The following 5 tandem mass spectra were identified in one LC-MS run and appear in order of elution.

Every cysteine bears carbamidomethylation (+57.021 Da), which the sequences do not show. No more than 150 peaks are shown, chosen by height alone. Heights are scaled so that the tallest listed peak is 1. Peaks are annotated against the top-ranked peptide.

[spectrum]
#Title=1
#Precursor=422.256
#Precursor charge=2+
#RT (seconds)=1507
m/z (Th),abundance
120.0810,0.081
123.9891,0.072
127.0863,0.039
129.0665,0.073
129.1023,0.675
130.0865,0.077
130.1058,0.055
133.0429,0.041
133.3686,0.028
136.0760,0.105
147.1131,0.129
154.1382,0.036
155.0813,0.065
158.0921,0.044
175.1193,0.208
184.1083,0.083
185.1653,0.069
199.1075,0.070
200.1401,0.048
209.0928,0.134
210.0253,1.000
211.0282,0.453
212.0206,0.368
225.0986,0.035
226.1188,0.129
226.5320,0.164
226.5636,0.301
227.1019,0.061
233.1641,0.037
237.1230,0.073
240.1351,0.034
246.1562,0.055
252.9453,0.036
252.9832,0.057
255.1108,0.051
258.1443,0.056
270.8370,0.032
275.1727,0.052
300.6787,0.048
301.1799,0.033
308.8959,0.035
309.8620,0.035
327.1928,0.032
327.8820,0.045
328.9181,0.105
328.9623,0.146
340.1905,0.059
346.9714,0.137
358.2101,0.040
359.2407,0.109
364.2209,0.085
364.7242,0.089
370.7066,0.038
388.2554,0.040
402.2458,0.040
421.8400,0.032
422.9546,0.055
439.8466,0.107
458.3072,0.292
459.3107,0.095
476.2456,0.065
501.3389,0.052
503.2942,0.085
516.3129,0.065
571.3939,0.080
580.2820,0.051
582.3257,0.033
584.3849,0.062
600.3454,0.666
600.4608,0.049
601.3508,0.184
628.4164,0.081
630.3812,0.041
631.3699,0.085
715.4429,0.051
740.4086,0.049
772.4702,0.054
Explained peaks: y(1) at 175.1193, y(2) at 246.1562, y(3) at 359.2407, y(4) at 458.3072, y(5) at 571.3939, y(6) at 628.4164, y(7) at 715.4429, y(8) at 772.4702, b(2) at 129.0665, y(1)-NH3 at 158.0921, b(4)-H2O at 255.1108, y(4) iso1 at 459.3107
Top hit: AGSGIVIAR
Chance of being right: 90%
Bond coverage: 8 of 8 | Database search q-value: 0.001 | Observed mass: 842.497 Da

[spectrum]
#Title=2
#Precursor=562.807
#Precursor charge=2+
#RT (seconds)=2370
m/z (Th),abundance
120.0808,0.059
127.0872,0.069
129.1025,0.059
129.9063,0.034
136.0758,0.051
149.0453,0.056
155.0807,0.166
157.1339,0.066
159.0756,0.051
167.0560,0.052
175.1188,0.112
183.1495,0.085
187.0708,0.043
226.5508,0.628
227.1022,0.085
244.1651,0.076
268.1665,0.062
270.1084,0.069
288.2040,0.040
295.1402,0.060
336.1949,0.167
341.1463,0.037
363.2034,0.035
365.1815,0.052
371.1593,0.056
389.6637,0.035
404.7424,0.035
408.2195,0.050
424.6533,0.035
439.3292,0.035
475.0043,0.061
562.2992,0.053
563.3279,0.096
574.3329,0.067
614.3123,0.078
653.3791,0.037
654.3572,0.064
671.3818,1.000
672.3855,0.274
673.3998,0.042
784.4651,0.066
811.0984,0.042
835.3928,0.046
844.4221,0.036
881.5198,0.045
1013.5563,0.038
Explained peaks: y(1) at 175.1188, y(2) at 288.2040, y(5) at 574.3329, y(6) at 671.3818, y(6)++ at 336.1949, y(7) at 784.4651, y(8) at 881.5198, b(2) at 187.0708, b(4) at 341.1463, y(6)-H2O at 653.3791, y(6)-NH3 at 654.3572, a(2) at 159.0756, internal-GP-CO at 127.0872, internal-GP at 155.0807, internal-GPL at 268.1665, internal-DGP at 270.1084, y(6) iso1 at 672.3855
Top hit: ADGPLPTANIR
Chance of being right: 99%
Bond coverage: 7 of 10 | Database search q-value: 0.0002 | Observed mass: 1123.599 Da

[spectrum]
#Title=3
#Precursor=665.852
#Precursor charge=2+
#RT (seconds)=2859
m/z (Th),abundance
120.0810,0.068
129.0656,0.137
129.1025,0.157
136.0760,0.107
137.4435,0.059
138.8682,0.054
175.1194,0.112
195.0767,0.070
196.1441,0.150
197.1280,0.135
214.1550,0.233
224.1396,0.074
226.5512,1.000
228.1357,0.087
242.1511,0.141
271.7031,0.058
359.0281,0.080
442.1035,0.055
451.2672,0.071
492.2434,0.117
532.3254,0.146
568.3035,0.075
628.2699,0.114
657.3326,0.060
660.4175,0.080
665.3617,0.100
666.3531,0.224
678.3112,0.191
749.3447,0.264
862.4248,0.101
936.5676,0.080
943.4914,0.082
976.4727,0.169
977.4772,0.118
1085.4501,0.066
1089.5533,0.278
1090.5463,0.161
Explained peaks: y(1) at 175.1194, y(4) at 492.2434, y(6) at 678.3112, y(7) at 749.3447, y(8) at 862.4248, y(9) at 976.4727, y(10) at 1089.5533, b(2) at 242.1511, b(2)-H2O at 224.1396, b(4)-H2O at 451.2672, a(2) at 214.1550, y(9) iso1 at 977.4772
Top hit: QILNLAADSTER
Chance of being right: 99%
Bond coverage: 7 of 11 | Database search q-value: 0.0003 | Observed mass: 1329.689 Da

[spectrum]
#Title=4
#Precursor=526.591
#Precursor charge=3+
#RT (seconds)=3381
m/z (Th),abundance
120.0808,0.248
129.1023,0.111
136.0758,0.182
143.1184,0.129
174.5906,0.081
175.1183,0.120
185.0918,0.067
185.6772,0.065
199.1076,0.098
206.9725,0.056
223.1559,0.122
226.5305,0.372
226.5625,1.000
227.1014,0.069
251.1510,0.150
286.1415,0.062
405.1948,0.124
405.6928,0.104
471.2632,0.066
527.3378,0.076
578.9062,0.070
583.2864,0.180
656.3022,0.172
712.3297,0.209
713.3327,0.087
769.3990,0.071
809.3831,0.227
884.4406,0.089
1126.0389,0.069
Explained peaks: y(1) at 175.1183, y(5) at 583.2864, y(6) at 712.3297, y(7) at 809.3831, y(7)++ at 405.1948, b(2) at 251.1510, b(5) at 656.3022, b(6) at 769.3990, a(2) at 223.1559, internal-PE-CO at 199.1076, internal-PE at 227.1014, F immonium at 120.0808, Y immonium at 136.0758, y(7)++ iso1 at 405.6928, y(6) iso1 at 713.3327
Top hit: HIEFELPEGTSYR
Chance of being right: 99%
Bond coverage: 6 of 12 | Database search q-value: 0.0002 | Observed mass: 1576.751 Da

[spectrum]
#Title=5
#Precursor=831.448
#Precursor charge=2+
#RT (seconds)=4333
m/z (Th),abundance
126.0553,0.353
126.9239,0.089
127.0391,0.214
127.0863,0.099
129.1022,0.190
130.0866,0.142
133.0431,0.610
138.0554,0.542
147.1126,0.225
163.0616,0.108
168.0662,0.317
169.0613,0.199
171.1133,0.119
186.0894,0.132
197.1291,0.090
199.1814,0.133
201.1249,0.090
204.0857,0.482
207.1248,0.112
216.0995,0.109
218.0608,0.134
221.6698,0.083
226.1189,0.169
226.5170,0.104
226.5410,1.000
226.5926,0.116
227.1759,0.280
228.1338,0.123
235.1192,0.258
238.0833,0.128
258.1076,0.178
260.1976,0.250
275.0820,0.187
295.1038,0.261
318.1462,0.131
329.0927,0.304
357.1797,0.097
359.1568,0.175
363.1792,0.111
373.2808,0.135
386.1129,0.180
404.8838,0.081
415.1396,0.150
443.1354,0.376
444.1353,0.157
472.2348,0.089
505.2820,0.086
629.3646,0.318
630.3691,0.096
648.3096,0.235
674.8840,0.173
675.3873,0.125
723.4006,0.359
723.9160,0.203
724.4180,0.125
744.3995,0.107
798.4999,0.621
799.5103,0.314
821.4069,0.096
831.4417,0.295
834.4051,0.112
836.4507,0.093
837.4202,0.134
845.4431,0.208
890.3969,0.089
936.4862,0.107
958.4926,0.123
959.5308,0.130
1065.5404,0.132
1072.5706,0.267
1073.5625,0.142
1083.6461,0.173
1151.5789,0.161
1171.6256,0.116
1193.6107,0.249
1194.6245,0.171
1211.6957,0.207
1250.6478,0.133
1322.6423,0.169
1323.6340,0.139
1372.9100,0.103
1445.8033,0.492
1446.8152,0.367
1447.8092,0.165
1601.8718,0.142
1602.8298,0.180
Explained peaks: y(7) at 837.4202, y(8) at 936.4862, y(9) at 1065.5404, y(11) at 1193.6107, y(12) at 1322.6423, b(2) at 227.1759, a(2) at 199.1814, y(11) iso1 at 1194.6245
Top hit: LLIEGAEVSLNYGQR
Chance of being right: 90%
Bond coverage: 6 of 14 | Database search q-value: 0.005 | Observed mass: 1660.881 Da

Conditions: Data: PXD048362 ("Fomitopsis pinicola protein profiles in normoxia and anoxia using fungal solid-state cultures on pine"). This one is from Fomitopsis pinicola. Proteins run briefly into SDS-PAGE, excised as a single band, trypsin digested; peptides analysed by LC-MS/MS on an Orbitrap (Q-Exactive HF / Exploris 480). Proteins were cut into peptides with trypsin. Tandem mass spectra were obtained on Orbitrap Exploris 480.